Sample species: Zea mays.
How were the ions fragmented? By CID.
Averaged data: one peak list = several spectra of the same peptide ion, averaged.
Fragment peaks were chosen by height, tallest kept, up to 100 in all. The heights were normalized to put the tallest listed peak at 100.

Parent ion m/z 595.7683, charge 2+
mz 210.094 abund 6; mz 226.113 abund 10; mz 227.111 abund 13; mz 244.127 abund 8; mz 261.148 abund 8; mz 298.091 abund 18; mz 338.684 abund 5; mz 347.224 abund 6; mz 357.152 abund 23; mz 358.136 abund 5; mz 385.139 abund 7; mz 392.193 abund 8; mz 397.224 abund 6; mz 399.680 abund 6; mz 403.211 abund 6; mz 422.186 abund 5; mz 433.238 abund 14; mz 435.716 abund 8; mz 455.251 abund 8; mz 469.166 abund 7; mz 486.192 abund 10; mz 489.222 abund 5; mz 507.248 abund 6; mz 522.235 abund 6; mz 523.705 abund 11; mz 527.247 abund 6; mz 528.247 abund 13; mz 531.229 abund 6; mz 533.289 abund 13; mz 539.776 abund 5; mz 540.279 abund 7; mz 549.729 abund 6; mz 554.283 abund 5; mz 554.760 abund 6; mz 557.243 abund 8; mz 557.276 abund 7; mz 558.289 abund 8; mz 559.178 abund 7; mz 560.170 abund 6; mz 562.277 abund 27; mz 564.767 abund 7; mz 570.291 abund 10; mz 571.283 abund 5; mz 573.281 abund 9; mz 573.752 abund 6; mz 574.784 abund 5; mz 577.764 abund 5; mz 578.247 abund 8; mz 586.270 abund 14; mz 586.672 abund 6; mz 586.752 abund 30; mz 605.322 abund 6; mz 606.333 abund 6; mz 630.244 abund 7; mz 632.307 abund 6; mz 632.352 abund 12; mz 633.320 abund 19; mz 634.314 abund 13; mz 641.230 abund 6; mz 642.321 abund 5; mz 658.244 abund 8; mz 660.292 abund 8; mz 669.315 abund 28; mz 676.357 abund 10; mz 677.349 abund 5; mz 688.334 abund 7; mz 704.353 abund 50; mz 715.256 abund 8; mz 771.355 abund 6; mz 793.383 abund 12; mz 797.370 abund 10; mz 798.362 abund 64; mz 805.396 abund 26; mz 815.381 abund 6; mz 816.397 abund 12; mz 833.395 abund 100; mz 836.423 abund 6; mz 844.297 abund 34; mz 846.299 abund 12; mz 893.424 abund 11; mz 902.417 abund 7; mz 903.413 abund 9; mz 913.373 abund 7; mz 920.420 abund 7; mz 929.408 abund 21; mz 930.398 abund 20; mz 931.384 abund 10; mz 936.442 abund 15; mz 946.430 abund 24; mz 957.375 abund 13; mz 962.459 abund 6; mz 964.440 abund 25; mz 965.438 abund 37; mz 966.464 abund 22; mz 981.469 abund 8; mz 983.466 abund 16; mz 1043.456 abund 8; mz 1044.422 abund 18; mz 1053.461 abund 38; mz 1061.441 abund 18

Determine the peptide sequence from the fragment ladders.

Precursor at m/z 595.7683 and 2+, hence neutral mass 1189.522 Da.

Reading from the C-terminal end, the y series starts at water plus a proton (19.018):
y? 347.224: +328.206 = residues left unassigned
y? 533.289: +186.065 = a gap consistent with W, or A + D, or E + G
y? 632.352: +99.063 = V
y? 893.424: +261.072 = a gap consistent with M(+15.99) + N
y? 1053.461: +160.037 = a gap consistent with C + G
The whole peptide (MH+) lies 137.07 above the last y ion, matching H

b ions in order from the N-terminus, measured from a proton (1.007):
b? 298.091: +297.084 = residues left unassigned
b? 559.178: +261.087 = a gap consistent with M(+15.99) + N
b? 658.244: +99.066 = V
b? 715.256: +57.012 = G
b? 844.297: +129.041 = E
b? 957.375: +113.078 = L/I
b? 1044.422: +87.047 = S
Final b -> MH+ less water: 128.10 = K

Sequence with mass gaps: H[gap 160.037][gap 261.087]VGELSK. Mass does not tell L from I, so L stands for either.

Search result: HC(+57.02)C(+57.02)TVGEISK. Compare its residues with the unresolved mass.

The gap of 160.037 is C(+57.02), calculated 160.031.
The gap of 261.087 is C(+57.02)T, calculated 261.078.
Total: 1189.522 Da calculated, 1189.522 Da from the precursor.

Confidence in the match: 0.99
Peak annotations: 1053.461 y9 | 844.297 b7 | 586.752 precursor-H2O²⁺ | 298.091 b2 | 1044.422 b9 | 533.289 y5 | 957.375 b8 | 632.352 y6 | 893.424 y8 | 715.256 b6 | 658.244 b5 | 630.244 a5 | 559.178 b4 | 347.224 y3 | 527.247 y9²⁺ | 358.136 b6²⁺